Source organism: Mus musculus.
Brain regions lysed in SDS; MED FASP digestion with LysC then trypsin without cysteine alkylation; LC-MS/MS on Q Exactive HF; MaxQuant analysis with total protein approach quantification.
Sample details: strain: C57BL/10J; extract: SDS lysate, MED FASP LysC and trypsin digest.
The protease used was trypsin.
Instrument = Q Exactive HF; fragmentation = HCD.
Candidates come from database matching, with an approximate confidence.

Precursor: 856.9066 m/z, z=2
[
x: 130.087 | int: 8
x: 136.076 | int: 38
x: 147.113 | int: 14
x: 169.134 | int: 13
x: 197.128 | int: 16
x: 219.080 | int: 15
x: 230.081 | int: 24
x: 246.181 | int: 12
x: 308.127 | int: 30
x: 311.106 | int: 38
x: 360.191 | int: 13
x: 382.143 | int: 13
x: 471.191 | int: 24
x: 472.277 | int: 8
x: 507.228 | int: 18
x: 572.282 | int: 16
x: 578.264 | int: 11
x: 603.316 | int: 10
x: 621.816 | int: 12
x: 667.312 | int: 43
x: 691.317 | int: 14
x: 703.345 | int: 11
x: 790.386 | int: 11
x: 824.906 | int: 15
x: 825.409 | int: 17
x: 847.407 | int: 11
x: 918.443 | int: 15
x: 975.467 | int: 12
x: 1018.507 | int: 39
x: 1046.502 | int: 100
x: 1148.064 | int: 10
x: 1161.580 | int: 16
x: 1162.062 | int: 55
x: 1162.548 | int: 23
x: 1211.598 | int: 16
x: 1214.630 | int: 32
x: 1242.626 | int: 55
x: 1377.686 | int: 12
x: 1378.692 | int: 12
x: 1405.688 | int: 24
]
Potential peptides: {"GNYAERVGAGAPVYM[Oxidation]AA": "99%"}
Mods: oxidation on M15
Elemental formula: C74H113N21O24S
Intensity explained: 81%
Backbone bonds with an ion: 10 of 16
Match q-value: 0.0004
Measured neutral mass: 1711.799 Da
Peak annotations: 1046.502 = b11+, 1242.626 = b13+, 667.312 = y6+, 1018.507 = a11+, 136.076 = immonium Y, 311.106 = int YM[Oxidation], 1214.630 = a13+, 308.127 = y3+, 1405.688 = b14+, 471.191 = y4+, 507.228 = int PVYM[Oxidation], 825.409 = prec-CH4SO++ isotope, 572.282 = b12++, 1161.580 = y12-NH3+, 197.128 = int PV, 824.906 = prec-CH4SO++, 918.443 = b9+, 219.080 = int M[Oxidation]A, 691.317 = b6+, 382.143 = int YM[Oxidation]A, 169.134 = int PV-CO, 360.191 = int PVY, 975.467 = b10+, 1378.692 = y14+, 1377.686 = a14+, 621.816 = b13++, 578.264 = int PVYM[Oxidation]A, 703.345 = b14++, 790.386 = b7+, 847.407 = b8+, 603.316 = y6-CH4SO+